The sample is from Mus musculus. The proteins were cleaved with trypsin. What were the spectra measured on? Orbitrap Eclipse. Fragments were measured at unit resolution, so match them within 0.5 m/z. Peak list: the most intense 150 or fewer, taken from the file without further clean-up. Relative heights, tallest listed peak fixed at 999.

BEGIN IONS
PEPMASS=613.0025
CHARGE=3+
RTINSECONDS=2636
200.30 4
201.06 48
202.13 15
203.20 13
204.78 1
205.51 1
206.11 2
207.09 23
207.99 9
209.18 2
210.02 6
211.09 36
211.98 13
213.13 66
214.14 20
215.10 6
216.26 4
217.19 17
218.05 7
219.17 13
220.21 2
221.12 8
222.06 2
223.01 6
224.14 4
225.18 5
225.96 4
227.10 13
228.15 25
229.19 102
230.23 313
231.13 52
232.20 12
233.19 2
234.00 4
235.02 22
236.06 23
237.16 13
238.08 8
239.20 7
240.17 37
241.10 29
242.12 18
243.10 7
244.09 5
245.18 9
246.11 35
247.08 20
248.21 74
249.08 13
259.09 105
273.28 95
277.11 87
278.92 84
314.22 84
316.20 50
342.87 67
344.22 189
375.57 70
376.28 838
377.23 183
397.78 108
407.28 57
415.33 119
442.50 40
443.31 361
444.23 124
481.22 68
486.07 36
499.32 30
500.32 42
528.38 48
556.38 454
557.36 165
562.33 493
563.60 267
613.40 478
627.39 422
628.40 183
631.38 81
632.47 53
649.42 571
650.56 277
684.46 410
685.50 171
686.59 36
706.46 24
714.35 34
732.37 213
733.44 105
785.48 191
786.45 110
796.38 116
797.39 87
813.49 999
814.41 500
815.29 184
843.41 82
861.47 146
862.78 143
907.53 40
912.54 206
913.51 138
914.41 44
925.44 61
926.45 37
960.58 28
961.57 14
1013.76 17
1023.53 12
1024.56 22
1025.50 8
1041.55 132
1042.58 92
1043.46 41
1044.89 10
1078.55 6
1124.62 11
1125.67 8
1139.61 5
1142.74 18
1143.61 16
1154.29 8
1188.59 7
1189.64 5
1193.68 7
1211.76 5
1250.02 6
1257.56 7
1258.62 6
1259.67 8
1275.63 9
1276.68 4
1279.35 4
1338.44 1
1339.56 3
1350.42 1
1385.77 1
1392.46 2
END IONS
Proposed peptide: (tmt)-NVLAGEVEM(ox)SWK(tmt) - 99%
Modifications: a TMT 6/10/11-plex tag on the N-terminus, oxidation on M9 and a TMT 6/10/11-plex tag on K12
Elemental formula: C76[13C]8H135N17[15N]2O24S
Monoisotopic mass: 1835.9857 Da
Intensity explained: 64%
Bonds covered: 11 of 11
Observed mass: 1835.986 Da
Order taken from the database: none
Assigned peaks:
y1	376.28
y2	562.33
y3	649.42
y4	796.38
y5	925.44
y6	1024.56
b1	344.22
b2	443.31
b3	556.38
b3++	278.92
b4	627.39
b4++	314.22
b5	684.46
b6	813.49
b6++	407.28
b7	912.54
b8	1041.55
y3-H2O	631.38
y5-H2O	907.53
a1	316.20
a2	415.33
a3	528.38
y1 13C	377.23
b2 13C	444.23
b3 13C	557.36
b4 13C	628.40
y3 13C	650.56
b5 13C	685.50
b6 13C	814.41
b7 13C	913.51
y5 13C	926.45
y6 13C	1025.50
b8 13C	1042.58